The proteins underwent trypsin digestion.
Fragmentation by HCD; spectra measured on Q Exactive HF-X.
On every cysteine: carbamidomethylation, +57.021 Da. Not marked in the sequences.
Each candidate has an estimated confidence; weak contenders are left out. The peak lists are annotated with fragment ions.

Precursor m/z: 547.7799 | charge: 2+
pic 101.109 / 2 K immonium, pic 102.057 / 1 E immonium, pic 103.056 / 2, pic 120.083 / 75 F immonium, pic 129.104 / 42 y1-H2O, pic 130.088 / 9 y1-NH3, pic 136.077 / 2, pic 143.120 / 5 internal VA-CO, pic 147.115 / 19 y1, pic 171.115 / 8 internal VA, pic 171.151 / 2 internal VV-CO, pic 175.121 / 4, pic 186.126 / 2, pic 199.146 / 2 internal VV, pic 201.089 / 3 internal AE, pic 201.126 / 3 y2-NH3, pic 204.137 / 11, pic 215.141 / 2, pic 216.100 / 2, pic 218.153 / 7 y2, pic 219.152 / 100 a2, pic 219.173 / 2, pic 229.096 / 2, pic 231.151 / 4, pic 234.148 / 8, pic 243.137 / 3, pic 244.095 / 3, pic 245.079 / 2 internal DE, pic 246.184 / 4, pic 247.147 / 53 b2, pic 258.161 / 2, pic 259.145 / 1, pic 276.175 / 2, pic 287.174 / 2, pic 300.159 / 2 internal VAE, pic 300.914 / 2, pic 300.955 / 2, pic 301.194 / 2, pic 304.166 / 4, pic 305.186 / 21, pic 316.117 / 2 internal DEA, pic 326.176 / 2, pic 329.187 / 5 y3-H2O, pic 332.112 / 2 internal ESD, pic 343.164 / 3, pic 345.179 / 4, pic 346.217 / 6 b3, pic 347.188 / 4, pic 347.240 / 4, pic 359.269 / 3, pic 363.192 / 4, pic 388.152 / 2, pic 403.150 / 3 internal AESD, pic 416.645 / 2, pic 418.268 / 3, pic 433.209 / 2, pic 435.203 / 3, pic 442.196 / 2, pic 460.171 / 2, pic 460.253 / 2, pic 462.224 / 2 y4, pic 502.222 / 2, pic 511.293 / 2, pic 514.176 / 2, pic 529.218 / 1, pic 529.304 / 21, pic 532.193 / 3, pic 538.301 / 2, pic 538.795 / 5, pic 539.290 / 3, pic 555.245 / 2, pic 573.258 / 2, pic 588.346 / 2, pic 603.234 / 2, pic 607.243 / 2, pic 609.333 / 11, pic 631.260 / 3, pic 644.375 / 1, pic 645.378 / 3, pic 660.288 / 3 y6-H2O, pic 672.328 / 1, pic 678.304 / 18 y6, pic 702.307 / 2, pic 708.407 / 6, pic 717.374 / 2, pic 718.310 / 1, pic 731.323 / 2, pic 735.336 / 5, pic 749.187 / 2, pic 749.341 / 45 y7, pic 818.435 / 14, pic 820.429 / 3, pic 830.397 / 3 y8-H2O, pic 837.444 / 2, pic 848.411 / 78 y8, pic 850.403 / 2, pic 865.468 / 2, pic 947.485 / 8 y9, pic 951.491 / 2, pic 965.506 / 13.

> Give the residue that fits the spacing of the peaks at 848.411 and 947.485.
A gap of 99.074 fits valine (V), residue mass 99.068.

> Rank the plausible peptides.
1. FVVAESDEAK (very strong)
Likely also present: KFTENDLVK/2 at m/z 547.31, with y2 246.184, b2 276.175, y3 359.269, y5 588.346, b6 735.336, y7 818.435, y8 965.506